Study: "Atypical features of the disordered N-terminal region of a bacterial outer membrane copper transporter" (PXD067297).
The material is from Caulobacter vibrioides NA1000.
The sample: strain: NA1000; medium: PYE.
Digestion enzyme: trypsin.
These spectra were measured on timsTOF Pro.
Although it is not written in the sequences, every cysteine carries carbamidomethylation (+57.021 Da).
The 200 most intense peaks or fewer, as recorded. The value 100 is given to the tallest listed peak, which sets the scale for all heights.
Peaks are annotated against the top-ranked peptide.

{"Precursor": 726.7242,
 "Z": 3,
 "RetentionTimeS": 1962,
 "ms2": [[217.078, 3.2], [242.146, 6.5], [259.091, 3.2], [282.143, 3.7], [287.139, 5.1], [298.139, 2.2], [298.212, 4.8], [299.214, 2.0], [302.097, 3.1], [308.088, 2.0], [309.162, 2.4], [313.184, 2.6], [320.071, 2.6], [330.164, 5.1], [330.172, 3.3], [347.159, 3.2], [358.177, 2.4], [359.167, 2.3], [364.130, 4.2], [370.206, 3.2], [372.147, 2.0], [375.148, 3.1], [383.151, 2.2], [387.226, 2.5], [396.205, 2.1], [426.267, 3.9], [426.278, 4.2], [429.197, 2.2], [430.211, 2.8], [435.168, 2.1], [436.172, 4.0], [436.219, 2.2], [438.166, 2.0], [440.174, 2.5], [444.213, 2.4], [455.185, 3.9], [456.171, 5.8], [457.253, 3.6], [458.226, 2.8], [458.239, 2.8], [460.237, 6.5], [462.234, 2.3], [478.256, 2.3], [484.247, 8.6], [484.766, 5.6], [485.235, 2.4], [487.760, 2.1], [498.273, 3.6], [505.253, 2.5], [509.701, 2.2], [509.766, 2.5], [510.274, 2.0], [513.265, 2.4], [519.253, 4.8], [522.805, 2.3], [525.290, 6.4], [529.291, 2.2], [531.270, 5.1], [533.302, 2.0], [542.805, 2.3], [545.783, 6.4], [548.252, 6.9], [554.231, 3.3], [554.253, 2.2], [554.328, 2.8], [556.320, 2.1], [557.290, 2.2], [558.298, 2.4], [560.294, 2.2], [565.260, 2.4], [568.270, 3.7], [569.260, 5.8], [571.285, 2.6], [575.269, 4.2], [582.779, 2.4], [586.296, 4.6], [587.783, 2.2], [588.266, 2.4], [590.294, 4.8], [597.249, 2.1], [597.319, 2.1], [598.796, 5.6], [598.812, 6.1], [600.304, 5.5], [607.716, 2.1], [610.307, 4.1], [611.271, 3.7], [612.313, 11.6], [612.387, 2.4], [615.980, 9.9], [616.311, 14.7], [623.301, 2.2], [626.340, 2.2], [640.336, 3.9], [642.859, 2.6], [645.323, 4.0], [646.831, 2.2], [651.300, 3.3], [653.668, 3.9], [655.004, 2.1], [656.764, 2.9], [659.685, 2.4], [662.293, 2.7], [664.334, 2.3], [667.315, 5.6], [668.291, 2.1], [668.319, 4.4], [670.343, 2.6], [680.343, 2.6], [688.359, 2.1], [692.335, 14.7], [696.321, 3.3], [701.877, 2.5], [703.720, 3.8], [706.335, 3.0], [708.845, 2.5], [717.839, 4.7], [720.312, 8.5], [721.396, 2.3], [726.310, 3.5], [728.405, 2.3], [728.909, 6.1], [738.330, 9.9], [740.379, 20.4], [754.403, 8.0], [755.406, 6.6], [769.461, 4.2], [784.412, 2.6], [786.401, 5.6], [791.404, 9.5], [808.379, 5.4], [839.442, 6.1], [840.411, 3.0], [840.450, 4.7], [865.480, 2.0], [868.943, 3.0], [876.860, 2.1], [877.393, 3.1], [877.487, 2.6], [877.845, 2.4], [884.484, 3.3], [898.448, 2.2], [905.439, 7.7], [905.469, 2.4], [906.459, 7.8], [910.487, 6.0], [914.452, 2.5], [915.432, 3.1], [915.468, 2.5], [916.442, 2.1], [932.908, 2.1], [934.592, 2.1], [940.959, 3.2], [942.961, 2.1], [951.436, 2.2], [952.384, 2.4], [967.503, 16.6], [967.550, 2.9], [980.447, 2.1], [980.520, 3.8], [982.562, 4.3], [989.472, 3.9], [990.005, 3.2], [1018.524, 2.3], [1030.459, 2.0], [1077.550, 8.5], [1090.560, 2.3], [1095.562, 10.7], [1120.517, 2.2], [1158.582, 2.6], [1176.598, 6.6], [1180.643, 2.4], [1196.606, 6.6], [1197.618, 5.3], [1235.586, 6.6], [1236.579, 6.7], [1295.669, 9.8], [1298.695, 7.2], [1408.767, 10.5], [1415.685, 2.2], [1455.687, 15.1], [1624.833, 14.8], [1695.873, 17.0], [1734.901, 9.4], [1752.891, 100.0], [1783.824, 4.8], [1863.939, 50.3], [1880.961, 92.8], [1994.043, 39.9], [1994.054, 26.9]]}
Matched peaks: 298.212 (b3), 299.214 (b3 iso1), 330.164 (int DTL), 370.206 (int IQGA), 372.147 (int QGAD), 426.267 (b4), 484.247 (y9 2+), 525.290 (y4), 554.328 (b6), 590.294 (y11-NH3 2+), 598.812 (y11 2+), 612.313 (y5), 740.379 (y6), 839.442 (y7), 840.450 (y7 iso1), 865.480 (b9-H2O), 910.487 (y8), 967.503 (y9), 982.562 (b10), 1077.550 (y10-H2O), 1095.562 (y10), 1196.606 (y11), 1197.618 (y11 iso1), 1295.669 (y12), 1408.767 (y13), 1624.833 (y15), 1695.873 (y16), 1734.901 (y17-H2O), 1752.891 (y17), 1863.939 (y18-NH3), 1880.961 (y18), 1994.043 (y19)
Possible sequences:
  ALIQGADTLVTQGAVQSNHVR	0.99
Mass error: -2.1 ppm
Intensity explained: 45%
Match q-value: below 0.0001
Protein match: D-cysteine desulfhydrase (CCNA_02112, A0A0H3CB47)
Organism: Caulobacter vibrioides
Neutral mass: 2177.151 Da
Cleavage: one end was not made by the enzyme
Order not shown by the fragments: A1-L2, D7-T8, N18-R21